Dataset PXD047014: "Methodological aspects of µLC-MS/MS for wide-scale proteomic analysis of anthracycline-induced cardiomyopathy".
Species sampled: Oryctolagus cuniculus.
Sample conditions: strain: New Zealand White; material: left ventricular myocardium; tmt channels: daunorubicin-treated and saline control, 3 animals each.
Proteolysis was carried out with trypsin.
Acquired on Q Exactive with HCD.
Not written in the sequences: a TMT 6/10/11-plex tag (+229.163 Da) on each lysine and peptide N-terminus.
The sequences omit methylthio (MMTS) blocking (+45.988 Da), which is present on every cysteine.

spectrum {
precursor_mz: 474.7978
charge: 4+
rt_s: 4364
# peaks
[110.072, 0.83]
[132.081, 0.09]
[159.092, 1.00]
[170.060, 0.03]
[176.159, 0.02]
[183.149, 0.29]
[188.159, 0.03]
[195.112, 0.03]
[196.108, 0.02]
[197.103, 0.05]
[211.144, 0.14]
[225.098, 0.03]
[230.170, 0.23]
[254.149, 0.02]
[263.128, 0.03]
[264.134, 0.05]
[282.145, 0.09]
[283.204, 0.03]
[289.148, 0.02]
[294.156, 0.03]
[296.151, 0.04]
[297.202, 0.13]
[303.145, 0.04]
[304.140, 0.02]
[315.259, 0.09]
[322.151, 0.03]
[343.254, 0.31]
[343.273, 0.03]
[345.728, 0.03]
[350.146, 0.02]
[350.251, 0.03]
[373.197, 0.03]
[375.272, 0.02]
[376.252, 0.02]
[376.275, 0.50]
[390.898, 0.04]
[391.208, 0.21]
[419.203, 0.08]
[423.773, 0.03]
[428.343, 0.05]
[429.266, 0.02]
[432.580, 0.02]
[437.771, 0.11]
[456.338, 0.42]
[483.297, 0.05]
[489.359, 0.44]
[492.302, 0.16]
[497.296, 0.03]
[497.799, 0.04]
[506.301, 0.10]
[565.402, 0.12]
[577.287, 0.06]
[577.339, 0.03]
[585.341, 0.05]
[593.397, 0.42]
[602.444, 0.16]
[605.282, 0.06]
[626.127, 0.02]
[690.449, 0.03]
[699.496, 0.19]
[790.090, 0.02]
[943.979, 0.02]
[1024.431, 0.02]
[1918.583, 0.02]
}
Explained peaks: y1 = 376.275; y2 = 489.359; y3 = 602.444; y4 = 699.496; y4++ = 350.251; b1 = 343.254; b2 = 456.338; b3 = 593.397; b3++ = 297.202; b4 = 690.449; b4++ = 345.728; b6++ = 437.771; b7++ = 506.301; b7-H2O++ = 497.296; a1 = 315.259; a2 = 428.343; a3 = 565.402; int PL-CO = 183.149; int PP = 195.112; int SH-CO = 197.103; int PL = 211.144; int SH = 225.098; int PPS-H2O = 264.134; int PPS = 282.145; int PSH-H2O = 304.140; int PSH = 322.151; int HPPS = 419.203; int PPSHW = 605.282; Imm-H = 110.072; Imm-W = 159.092; intact tag = 230.170; b7-H2O++ 13C = 497.799
What it could be:
1. LLHPPSHWPLIK - secure, 99%
Mods: only the fixed ones | Molecular formula: C87[13C]8H148N20[15N]2O18 | Mass error: +3.7 ppm | Intensity explained: 83% | Protein: Catenin beta 1 (CTNNB1, A0A5F9CH47) | Location: 497-508 | Species: Oryctolagus cuniculus | Observed mass: 1895.162 Da